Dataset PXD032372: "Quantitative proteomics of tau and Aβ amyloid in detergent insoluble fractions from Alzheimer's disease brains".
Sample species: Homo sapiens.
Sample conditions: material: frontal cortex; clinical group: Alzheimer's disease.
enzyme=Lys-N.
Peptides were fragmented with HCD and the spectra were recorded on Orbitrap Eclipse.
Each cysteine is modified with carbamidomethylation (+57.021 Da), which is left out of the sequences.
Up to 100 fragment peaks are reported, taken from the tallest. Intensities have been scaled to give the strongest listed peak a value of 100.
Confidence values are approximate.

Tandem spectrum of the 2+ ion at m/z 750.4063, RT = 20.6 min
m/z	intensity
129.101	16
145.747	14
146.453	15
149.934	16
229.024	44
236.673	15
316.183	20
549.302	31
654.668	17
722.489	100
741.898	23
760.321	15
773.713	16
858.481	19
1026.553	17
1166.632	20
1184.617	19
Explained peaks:
  316.183 y3
  549.302 b10++
  741.898 prec-NH3++
  858.481 b7
  1026.553 b9
  1166.632 b11-H2O
  1184.617 b11
Best candidate: KTTHRPHPAASPSL - probable, 90%
Modified residues: none
Monoisotopic mass: 1498.8005 Da
Bond coverage: 4 of 13
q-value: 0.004
From protein: Ankyrin-2 (ANK2, Q01484)
Residues: 1800-1813
Observed mass: 1498.798 Da
Order not shown by the fragments: K1-H7, P8-A9, P12-L14